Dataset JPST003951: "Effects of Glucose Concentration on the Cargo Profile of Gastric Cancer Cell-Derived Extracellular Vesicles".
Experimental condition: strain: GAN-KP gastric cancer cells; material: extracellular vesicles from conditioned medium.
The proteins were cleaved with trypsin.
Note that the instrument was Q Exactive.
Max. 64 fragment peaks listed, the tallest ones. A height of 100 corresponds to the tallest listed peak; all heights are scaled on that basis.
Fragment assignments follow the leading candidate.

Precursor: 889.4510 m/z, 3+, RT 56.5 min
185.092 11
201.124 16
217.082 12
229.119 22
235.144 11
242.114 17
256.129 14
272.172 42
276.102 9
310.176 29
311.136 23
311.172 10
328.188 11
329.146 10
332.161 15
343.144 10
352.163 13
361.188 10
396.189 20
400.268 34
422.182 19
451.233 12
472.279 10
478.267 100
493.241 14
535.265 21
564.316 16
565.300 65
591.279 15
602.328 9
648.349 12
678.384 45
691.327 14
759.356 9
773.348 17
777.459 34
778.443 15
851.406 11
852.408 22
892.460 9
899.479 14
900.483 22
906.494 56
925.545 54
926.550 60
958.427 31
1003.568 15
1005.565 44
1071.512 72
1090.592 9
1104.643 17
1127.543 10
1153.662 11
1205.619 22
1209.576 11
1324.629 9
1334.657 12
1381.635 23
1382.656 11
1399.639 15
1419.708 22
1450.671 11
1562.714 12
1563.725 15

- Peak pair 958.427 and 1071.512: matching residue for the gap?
  Taking the difference yields 113.085, in agreement with leucine or isoleucine (L/I), residue mass 113.084.

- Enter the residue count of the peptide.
  It has 25 residues.

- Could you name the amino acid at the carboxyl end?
  K, lysine.

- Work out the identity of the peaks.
  185.092 [int(PS)], 201.124 [int(IS)], 217.082 [b2+], 229.119 [int(DI)], 242.114 [int(PSG)], 256.129 [int(SPA)], 310.176 [y2+], 328.188 [int(VVE)], 329.146 [int(PSGS)], 332.161 [int(PAY)], 352.163 [int(VHD)], 451.233 [int(VVHD)], 478.267 [y4+], 565.300 [y5+], 591.279 [int(PSGSYV)], 678.384 [y6+], 691.327 [b14-H2O++], 777.459 [y7+], 906.494 [y8+], 958.427 [b9+], 1005.565 [y9+], 1071.512 [b10+], 1381.635 [b14-H2O+], 1562.714 [b15+], 1563.725 [b15+ isotope]

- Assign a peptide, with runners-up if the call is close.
  TDGSFVVHDIPSGSYVVEVISPAYK 99%

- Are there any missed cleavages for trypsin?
  None present.

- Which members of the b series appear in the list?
  b2, b9, b10 and b15.

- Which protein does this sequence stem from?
  Endoplasmic reticulum membrane protein complex subunit 7 (Emc7, Q9EP72), residues 79 to 103.

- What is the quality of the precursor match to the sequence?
  The theoretical m/z is 889.4498, which gives an error of +1.4 ppm.